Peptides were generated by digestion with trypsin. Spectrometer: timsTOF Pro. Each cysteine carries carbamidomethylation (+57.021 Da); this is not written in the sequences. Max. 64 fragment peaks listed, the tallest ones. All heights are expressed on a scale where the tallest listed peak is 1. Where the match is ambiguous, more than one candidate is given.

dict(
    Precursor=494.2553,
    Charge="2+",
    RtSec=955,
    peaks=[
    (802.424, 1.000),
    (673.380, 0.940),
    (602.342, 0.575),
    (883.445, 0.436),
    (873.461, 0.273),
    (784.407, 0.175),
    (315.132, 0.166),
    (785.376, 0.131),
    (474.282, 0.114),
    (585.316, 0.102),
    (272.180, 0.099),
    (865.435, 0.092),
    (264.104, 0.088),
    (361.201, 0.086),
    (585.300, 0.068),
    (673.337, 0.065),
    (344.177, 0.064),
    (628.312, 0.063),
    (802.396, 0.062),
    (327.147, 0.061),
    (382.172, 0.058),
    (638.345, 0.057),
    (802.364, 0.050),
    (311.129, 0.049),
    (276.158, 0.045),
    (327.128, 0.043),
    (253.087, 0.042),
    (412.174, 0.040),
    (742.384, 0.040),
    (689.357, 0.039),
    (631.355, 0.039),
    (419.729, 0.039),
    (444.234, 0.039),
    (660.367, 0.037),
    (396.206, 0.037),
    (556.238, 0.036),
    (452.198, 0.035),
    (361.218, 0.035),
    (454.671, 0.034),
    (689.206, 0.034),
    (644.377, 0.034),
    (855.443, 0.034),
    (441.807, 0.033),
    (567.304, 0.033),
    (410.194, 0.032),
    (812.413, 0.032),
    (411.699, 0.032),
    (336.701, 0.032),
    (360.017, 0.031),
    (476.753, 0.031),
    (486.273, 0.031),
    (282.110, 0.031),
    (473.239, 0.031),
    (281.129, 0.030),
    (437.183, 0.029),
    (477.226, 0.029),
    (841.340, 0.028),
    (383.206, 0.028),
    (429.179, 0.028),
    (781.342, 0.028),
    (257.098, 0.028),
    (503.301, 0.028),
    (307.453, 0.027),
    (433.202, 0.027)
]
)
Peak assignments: b3 315.132; y2-17 344.177; y2 361.201; y3 474.282; y4-17 585.316; y4 602.342; y5 673.380; y6-18 784.407; y6 802.424; y7-18 855.443; y7 873.461
Peptide call: NAEAQLWR (99%)
Mods: none
Elemental formula: C43H66N14O13
Monoisotopic mass: 986.4934 Da
Explained intensity: 57%
Neutral mass: 986.496 Da
Order not fixed by the main ion series: W7-R8